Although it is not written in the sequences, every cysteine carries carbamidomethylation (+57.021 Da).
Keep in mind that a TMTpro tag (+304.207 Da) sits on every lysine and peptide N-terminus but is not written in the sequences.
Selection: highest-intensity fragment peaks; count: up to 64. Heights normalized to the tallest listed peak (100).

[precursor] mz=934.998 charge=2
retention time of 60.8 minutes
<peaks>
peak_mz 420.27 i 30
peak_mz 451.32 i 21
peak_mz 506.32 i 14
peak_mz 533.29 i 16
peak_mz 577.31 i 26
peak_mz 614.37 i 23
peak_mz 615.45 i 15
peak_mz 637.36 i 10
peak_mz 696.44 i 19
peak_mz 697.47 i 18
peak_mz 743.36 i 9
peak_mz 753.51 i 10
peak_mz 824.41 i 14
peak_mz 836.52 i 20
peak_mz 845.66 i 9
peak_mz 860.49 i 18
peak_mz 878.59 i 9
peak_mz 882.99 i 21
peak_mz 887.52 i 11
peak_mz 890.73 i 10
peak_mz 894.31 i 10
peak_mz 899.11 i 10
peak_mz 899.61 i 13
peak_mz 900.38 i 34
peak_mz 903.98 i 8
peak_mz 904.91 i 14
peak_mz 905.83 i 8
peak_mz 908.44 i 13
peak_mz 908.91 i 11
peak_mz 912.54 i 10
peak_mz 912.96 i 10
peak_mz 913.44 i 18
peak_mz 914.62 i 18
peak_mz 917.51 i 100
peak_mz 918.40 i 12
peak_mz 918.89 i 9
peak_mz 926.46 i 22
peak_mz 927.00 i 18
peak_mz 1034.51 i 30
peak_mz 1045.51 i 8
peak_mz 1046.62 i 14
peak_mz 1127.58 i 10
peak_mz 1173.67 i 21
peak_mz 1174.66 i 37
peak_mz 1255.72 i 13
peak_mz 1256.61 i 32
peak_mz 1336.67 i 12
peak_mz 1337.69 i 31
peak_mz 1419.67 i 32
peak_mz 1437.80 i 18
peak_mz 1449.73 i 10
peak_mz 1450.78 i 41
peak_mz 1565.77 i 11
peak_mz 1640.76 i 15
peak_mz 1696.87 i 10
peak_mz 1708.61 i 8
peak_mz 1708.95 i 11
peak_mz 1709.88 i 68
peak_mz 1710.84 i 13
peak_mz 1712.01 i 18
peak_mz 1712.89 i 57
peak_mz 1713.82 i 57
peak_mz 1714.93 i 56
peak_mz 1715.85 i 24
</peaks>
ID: DLYGANSTEYK
Confidence: high
Modified residues: only the fixed ones | Molecular formula: C71[13C]14H131N15[15N]4O27 | Intensity explained: 16% | Backbone bonds with an ion: 8 of 10 | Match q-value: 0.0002 | Protein match: Neutral metalloproteinase (KY5_0630c, A0A291Q2C1) | Residues: 521-531
Interpreted peaks:
<peaks>
peak_mz 420.27 i 30 annotation b1
peak_mz 451.32 i 21 annotation y1
peak_mz 506.32 i 14 annotation ?
peak_mz 533.29 i 16 annotation b2
peak_mz 577.31 i 26 annotation ?
peak_mz 614.37 i 23 annotation y2
peak_mz 615.45 i 15 annotation ?
peak_mz 637.36 i 10 annotation ?
peak_mz 696.44 i 19 annotation b3
peak_mz 697.47 i 18 annotation ?
peak_mz 743.36 i 9 annotation y3
peak_mz 753.51 i 10 annotation b4
peak_mz 824.41 i 14 annotation b5
peak_mz 836.52 i 20 annotation ?
peak_mz 845.66 i 9 annotation ?
peak_mz 860.49 i 18 annotation ?
peak_mz 878.59 i 9 annotation ?
peak_mz 882.99 i 21 annotation ?
peak_mz 887.52 i 11 annotation ?
peak_mz 890.73 i 10 annotation ?
peak_mz 894.31 i 10 annotation ?
peak_mz 899.11 i 10 annotation ?
peak_mz 899.61 i 13 annotation ?
peak_mz 900.38 i 34 annotation ?
peak_mz 903.98 i 8 annotation ?
peak_mz 904.91 i 14 annotation ?
peak_mz 905.83 i 8 annotation ?
peak_mz 908.44 i 13 annotation ?
peak_mz 908.91 i 11 annotation ?
peak_mz 912.54 i 10 annotation ?
peak_mz 912.96 i 10 annotation ?
peak_mz 913.44 i 18 annotation ?
peak_mz 914.62 i 18 annotation ?
peak_mz 917.51 i 100 annotation ?
peak_mz 918.40 i 12 annotation ?
peak_mz 918.89 i 9 annotation ?
peak_mz 926.46 i 22 annotation ?
peak_mz 927.00 i 18 annotation ?
peak_mz 1034.51 i 30 annotation ?
peak_mz 1045.51 i 8 annotation y6
peak_mz 1046.62 i 14 annotation ?
peak_mz 1127.58 i 10 annotation ?
peak_mz 1173.67 i 21 annotation y8
peak_mz 1174.66 i 37 annotation ?
peak_mz 1255.72 i 13 annotation b9
peak_mz 1256.61 i 32 annotation ?
peak_mz 1336.67 i 12 annotation y9
peak_mz 1337.69 i 31 annotation ?
peak_mz 1419.67 i 32 annotation ?
peak_mz 1437.80 i 18 annotation ?
peak_mz 1449.73 i 10 annotation y10
peak_mz 1450.78 i 41 annotation ?
peak_mz 1565.77 i 11 annotation ?
peak_mz 1640.76 i 15 annotation ?
peak_mz 1696.87 i 10 annotation ?
peak_mz 1708.61 i 8 annotation ?
peak_mz 1708.95 i 11 annotation ?
peak_mz 1709.88 i 68 annotation ?
peak_mz 1710.84 i 13 annotation ?
peak_mz 1712.01 i 18 annotation ?
peak_mz 1712.89 i 57 annotation ?
peak_mz 1713.82 i 57 annotation ?
peak_mz 1714.93 i 56 annotation ?
peak_mz 1715.85 i 24 annotation ?
</peaks>

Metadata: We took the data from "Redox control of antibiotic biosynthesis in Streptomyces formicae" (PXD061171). The sample analysed here came from Streptomyces formicae. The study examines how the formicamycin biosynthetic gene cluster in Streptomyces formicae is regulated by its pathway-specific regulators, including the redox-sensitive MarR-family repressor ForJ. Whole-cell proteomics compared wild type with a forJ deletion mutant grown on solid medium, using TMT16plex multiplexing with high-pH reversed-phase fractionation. Conditions of this sample: material: whole-cell biomass; medium: SFM agar; time: 5 days growth. Protein digestion was performed with trypsin. Fragmentation was carried out by CID, with Orbitrap Eclipse as the instrument. Fragments were measured at unit resolution, so match them within 0.5 m/z.